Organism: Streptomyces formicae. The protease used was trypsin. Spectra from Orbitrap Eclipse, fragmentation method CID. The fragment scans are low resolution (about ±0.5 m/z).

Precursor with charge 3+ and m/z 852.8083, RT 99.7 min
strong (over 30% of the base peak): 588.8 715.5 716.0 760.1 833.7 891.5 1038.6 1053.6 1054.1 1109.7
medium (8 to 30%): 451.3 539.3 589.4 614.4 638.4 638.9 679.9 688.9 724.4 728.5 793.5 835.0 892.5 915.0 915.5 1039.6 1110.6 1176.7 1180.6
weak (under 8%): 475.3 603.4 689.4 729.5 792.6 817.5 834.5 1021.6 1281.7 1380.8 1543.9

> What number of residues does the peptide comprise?
Residue count: 20.

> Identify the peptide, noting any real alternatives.
[TMTpro]-AAAFGAVGAGVVTAAFYNYK[TMTpro] [high]

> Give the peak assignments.
y1: 451.3
b8^2: 475.3
b10^2: 539.3
b11^2: 588.8
y2: 614.4
b12^2: 638.4
b13-H2O^2: 679.9
b13^2: 688.9
b14-H2O^2: 715.5
b14^2: 724.4
y3: 728.5
y3 isotope: 729.5
b15^2: 760.1
b6: 793.5
b16^2: 833.7
y4: 891.5
y4 isotope: 892.5
b17^2: 915.0
y5-NH3: 1021.6
y5: 1038.6
y5 isotope: 1039.6
b19^2: 1053.6
y6: 1109.7
y6 isotope: 1110.6
b11: 1176.7
y7: 1180.6
y8: 1281.7
y9: 1380.8